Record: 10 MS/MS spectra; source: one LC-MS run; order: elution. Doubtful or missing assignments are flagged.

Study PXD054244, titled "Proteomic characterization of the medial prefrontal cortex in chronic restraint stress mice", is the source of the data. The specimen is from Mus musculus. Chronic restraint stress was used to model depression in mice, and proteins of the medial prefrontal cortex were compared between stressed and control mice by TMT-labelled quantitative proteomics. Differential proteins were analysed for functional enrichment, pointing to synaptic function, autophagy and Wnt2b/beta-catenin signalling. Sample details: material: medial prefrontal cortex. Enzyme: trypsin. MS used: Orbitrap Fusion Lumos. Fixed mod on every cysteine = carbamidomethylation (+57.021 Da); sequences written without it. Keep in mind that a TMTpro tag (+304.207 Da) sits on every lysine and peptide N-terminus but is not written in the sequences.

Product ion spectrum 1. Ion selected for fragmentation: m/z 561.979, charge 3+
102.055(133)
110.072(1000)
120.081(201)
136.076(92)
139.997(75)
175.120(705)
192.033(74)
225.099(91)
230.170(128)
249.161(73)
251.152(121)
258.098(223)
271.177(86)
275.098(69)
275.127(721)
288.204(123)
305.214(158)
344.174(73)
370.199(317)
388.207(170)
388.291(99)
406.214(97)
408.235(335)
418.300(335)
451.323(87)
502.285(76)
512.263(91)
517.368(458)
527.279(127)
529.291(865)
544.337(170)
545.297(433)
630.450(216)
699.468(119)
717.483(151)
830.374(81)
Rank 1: LVISHEGDPAWR
How sure: 0.99
Formula: C70[13C]7H119N19[15N]2O21
Assignments: 102.055 Imm-E | 110.072 Imm-H | 175.120 y1 | 225.099 int. SH | 305.214 whole tag | 344.174 y2-NH3 | 418.300 b1 | 512.263 y4-NH3 | 517.368 b2 | 529.291 y4 | 630.450 b3 | 699.468 b4-H2O | 717.483 b4 | 830.374 y7

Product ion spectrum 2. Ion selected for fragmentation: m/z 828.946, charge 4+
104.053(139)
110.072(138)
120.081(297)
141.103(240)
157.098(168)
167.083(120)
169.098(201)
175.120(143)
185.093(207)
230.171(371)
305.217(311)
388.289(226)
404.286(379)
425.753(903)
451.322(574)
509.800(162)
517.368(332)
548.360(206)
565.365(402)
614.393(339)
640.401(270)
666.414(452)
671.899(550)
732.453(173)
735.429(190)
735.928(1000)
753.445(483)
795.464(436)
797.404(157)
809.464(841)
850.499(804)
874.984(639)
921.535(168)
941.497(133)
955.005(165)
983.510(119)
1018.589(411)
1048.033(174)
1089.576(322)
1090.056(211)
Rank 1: VIYDKDQFMCGETVPAPSTNK
How sure: 0.99
Formula: C128[13C]21H237N29[15N]6O44S2
Assignments: 104.053 Imm-M | 120.081 Imm-F | 141.103 int. PA-CO | 157.098 int. PS-CO | 167.083 int. PS-H2O | 169.098 int. PA | 185.093 int. PS | 305.217 whole tag | 404.286 b1 | 425.753 y5^2 | 451.322 y1 | 509.800 y7^2 | 517.368 b2 | 565.365 y2 | 666.414 y3 | 671.899 b6^2 | 735.429 y4-H2O | 735.928 b7^2 | 753.445 y4 | 795.464 b4 | 809.464 b8^2 | 850.499 y5 | 874.984 b9^2 | 921.535 y6 | 955.005 b10^2 | 983.510 b11^2 | 1018.589 y7 | 1048.033 b12^2

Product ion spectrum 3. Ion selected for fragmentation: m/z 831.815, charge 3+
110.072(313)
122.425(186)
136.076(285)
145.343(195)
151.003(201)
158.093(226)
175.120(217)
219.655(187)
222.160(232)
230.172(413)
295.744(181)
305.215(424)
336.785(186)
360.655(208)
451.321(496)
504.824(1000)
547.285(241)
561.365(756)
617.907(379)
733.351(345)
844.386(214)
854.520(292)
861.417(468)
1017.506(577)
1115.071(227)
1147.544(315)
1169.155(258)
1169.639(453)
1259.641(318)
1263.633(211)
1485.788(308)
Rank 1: KGVDLLLEGVQGESSPTR
How sure: 0.90
Formula: C96[13C]14H187N25[15N]4O35
Assignments: 158.093 y1-NH3 | 175.120 y1 | 305.215 whole tag | 504.824 b4^2 | 547.285 y5 | 561.365 b5^2 | 617.907 b6^2 | 733.351 y7 | 844.386 y8-NH3 | 861.417 y8 | 1017.506 y10 | 1259.641 y12 | 1485.788 y14

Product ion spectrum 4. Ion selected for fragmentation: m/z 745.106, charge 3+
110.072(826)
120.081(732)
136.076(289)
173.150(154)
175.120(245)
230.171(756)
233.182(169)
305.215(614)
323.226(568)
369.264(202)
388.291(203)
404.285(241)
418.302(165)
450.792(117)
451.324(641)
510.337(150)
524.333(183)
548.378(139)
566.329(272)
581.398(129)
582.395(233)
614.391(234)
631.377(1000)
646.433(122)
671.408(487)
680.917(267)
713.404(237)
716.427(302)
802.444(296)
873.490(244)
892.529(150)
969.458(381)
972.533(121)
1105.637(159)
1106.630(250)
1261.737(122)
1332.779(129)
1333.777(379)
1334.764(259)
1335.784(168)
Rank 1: KYFVDVAMGYK
How sure: 0.99
Formula: C87[13C]21H168N16[15N]6O25S
Assignments: 120.081 Imm-F | 136.076 Imm-Y | 305.215 whole tag | 369.264 b1^2 | 450.792 b2^2 | 451.324 y1 | 524.333 b3^2 | 614.391 y2 | 631.377 b5^2 | 671.408 y3 | 680.917 b6^2 | 716.427 b7^2 | 802.444 y4 | 873.490 y5 | 972.533 y6 | 1261.737 b5

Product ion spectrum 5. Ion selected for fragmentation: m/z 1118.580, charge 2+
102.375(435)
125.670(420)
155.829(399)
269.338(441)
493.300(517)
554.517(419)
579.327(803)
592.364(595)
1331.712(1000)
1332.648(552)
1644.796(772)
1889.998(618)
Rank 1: TSVPTDYSYLPEGSFIR
How sure: 0.60
Assignments: 493.300 b2 | 579.327 y5 | 592.364 b3 | 1644.796 y14

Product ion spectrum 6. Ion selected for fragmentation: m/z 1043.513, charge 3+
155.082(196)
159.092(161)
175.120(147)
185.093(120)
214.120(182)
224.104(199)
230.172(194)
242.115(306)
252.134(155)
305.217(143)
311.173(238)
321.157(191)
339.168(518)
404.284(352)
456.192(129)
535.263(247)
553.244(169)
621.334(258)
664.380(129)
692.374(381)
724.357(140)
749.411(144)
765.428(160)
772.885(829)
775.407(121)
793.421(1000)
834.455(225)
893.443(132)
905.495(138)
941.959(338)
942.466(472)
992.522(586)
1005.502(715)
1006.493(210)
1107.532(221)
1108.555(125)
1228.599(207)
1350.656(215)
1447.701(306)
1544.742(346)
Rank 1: VGCATPDPGSPPGSPPGWDSASLVSCLR
How sure: 0.99
Formula: C128[13C]7H211N35[15N]2O44S2
Assignments: 155.082 int. PG | 159.092 Imm-W | 175.120 y1 | 185.093 int. SP | 224.104 int. PGS-H2O | 242.115 int. PGS | 252.134 int. PPG | 305.217 whole tag | 339.168 int. PGSP | 404.284 b1 | 456.192 int. PGWD | 535.263 y4 | 553.244 int. PPGWD | 621.334 b3 | 664.380 a4 | 692.374 b4 | 724.357 y13^2 | 765.428 a5 | 772.885 y14^2 | 775.407 b5-H2O | 793.421 b5 | 834.455 y7 | 893.443 y17^2 | 905.495 y8 | 941.959 y18^2 | 942.466 y18^2 isotope | 992.522 y9 | 1005.502 b7 | 1107.532 y10 | 1228.599 b10-H2O | 1350.656 y12 | 1447.701 y13 | 1544.742 y14

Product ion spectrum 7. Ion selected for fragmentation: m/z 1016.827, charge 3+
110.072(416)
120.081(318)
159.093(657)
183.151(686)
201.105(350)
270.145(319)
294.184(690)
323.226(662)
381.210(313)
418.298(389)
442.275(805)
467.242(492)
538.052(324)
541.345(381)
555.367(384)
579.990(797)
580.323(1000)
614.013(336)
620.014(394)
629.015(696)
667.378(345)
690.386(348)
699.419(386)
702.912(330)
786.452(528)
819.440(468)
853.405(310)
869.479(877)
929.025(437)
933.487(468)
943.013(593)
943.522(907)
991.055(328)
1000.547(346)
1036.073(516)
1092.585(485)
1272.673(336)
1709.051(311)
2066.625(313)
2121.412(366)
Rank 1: HVYDNWPMDWEEEQVSSPNILR
How sure: 0.90
Formula: C130[13C]7H199N33[15N]2O42S
Assignments: 110.072 Imm-H | 159.093 Imm-W | 442.275 b1 | 467.242 b5^2 | 541.345 b2 | 699.419 y6 | 786.452 y7 | 819.440 b4 | 933.487 b5

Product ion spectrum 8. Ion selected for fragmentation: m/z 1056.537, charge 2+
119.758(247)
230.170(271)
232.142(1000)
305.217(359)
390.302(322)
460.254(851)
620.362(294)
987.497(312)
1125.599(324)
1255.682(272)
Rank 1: ISDTEFQALPMDLDGR
How sure: 0.90
Formula: C85[13C]7H147N21[15N]2O31S
Assignments: 232.142 y2 | 305.217 whole tag | 390.302 a1 | 460.254 y4 | 620.362 b3 | 987.497 y9

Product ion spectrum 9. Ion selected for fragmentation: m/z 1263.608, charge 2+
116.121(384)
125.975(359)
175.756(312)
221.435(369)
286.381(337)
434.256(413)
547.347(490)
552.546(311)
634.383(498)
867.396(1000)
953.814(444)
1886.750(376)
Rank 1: ELSEPTVYYTGDFEEWTR
How sure: 0.60
Assignments: 434.256 b1 | 547.347 b2 | 634.383 b3 | 867.396 y6

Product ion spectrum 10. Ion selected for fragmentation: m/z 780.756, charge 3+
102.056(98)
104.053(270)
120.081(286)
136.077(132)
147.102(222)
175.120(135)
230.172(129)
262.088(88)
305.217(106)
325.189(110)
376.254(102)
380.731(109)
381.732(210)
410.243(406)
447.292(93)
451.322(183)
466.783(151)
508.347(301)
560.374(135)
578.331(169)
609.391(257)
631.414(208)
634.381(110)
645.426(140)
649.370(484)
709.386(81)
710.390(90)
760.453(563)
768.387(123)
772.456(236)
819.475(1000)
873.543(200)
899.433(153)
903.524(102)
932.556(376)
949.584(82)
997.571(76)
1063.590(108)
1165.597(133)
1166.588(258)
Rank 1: AMAALGLMLTCMYTGK
How sure: 0.98
Formula: C90[13C]14H176N20[15N]4O27S4
Assignments: 104.053 Imm-M | 136.077 Imm-Y | 262.088 int. TC | 305.217 whole tag | 376.254 b1 | 451.322 y1 | 508.347 y2 | 578.331 b3 | 609.391 y3 | 649.370 b4 | 772.456 y4 | 819.475 b6 | 932.556 b7 | 1063.590 b8